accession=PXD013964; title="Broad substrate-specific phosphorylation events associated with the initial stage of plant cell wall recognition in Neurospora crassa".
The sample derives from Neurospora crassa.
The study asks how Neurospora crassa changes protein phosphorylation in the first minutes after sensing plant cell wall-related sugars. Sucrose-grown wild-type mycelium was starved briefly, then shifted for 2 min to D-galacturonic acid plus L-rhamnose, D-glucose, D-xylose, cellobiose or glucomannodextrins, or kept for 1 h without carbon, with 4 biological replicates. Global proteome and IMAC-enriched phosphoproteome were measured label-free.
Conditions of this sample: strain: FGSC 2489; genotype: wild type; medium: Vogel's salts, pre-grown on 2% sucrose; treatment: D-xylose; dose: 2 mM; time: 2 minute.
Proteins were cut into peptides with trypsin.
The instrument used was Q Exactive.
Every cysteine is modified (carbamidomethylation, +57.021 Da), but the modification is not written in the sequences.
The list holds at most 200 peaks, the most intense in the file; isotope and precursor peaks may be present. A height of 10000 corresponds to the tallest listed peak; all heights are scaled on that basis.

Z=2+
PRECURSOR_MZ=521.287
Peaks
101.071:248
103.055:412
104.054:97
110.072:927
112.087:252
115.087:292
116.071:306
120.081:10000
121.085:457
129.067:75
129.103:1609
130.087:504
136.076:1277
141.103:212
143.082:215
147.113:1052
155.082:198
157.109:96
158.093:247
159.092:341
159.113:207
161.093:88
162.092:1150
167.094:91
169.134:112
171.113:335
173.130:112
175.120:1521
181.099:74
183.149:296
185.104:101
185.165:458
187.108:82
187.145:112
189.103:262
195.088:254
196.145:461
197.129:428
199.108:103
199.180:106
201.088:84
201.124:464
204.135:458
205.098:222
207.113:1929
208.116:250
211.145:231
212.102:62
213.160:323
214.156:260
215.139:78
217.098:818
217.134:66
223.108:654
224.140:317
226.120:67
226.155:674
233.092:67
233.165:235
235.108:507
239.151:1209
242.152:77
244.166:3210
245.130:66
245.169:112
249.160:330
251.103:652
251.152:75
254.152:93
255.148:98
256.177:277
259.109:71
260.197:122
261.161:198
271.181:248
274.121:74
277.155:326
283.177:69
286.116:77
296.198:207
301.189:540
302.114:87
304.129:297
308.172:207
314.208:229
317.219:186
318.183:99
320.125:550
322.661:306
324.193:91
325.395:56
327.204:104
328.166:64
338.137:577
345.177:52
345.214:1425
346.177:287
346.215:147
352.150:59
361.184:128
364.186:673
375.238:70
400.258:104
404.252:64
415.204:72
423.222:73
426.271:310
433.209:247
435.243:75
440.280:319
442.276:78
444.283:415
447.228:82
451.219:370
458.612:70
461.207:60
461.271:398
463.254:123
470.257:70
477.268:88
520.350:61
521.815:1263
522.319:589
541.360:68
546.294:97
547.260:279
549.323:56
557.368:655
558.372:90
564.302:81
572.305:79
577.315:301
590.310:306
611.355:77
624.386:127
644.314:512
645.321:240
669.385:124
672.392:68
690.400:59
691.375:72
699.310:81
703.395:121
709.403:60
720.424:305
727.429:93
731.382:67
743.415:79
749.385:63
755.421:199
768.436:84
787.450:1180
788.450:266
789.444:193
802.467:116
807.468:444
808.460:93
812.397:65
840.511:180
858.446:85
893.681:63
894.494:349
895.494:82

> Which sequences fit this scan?
1. FSSYLVTPK [confident, 99%]

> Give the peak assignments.
imm F 120.081; imm F iso1 121.085; y1-H2O 129.103; y1-NH3 130.087; imm Y 136.076; y1 147.113; int TP-CO 171.113; int VT-CO 173.130; int TP-H2O 181.099; int LV-CO 185.165; int TP 199.108; int VT 201.124; a2 207.113; a2 iso1 208.116; int LV 213.160; b2-H2O 217.098; int SY-CO 223.108; y2-H2O 226.155; int SY-H2O 233.092; b2 235.108; y2 244.166; y2 iso1 245.169; int YL-CO 249.160; int SY 251.103; int YL 277.155; int LVT-H2O 296.198; b3-H2O 304.129; int LVT 314.208; int SSY-H2O 320.125; y3-H2O 327.204; int SSY 338.137; y3 345.214; int SYL-H2O 346.177; y3 iso1 346.215; int SYL 364.186; y4-H2O 426.271; y4 444.283; int SSYL 451.219; int SYLV 463.254; int YLVT 477.268; y5 557.368; y5 iso1 558.372; y6 720.424; y7 807.468; y8 894.494; y8 iso1 895.494